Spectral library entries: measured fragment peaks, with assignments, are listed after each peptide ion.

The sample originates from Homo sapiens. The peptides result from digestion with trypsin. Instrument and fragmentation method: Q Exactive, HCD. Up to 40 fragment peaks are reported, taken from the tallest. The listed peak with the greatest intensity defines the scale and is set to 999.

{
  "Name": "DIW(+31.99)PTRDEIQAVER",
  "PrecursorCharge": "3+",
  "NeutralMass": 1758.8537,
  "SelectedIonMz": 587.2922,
  "Mz": [101.071, 102.055, 110.071, 120.081, 129.102, 136.076, 141.102, 146.060, 147.113, 156.102, 174.055, 175.119, 183.113, 189.087, 191.081, 201.123, 202.050, 217.082, 229.118, 304.161, 403.229, 447.187, 474.267, 585.297, 599.278, 602.325, 608.817, 648.339, 648.832, 657.342, 684.845, 715.410, 757.864, 766.377, 800.318, 827.912, 844.451, 959.478, 1045.457, 1139.568],
  "i": [28, 25, 40, 87, 82, 41, 40, 37, 25, 35, 176, 126, 27, 62, 41, 717, 44, 34, 145, 30, 44, 32, 126, 34, 33, 126, 34, 42, 85, 999, 35, 45, 301, 332, 27, 72, 33, 37, 69, 26],
  "label": ["Imm-Q", "Imm-E", "", "", "", "", "", "", "", "", "", "y1+", "", "", "", "a2+", "", "", "b2+", "y2+", "y3+", "b3+", "y4+", "y5-NH3+", "int(PTRDE)", "y5+", "y10++", "y11-H2O++", "y11-NH3++", "y11++", "", "y6+", "y12-NH3++", "y12++", "", "", "y7+", "y8+", "b8+", ""]
}
Probability correct: 0.90